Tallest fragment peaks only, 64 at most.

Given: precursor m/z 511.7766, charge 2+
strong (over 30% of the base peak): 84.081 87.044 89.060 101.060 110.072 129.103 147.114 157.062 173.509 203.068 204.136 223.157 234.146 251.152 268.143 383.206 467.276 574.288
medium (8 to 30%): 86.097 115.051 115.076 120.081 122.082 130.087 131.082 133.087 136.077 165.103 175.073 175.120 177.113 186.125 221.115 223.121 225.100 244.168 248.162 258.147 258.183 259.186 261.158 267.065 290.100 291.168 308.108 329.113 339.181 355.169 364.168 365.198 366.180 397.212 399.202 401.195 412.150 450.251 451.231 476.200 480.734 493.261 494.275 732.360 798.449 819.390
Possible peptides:
- SHGGHTVISK | 0.90
Mods: none | Chemical formula: C43H71N15O14 | Calculated mass: 1021.5305 Da | Matched intensity: 22% | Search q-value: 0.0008 | Organism: Saccharomyces cerevisiae | Neutral mass: 1021.539 Da | Order not fixed by the main ion series: S1-H2, G3-H5, T6-I8
Fragment annotation:
ion	m/z
y_1-H2O	129.10
y_1	147.11
imm K-NH3	84.08
y_2	234.15
imm H	110.07
b_2	225.10
imm L/I	86.10
y_1-NH3	130.09
b_5	476.20
y_8	798.45

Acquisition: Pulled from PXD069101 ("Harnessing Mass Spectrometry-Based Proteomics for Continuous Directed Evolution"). The sample material stems from Saccharomyces cerevisiae. Experimental condition: method: nano C18 LC, Orbitrap Fusion DDA, label-free. Proteins were subjected to digestion with trypsin. The fragmentation method was HCD.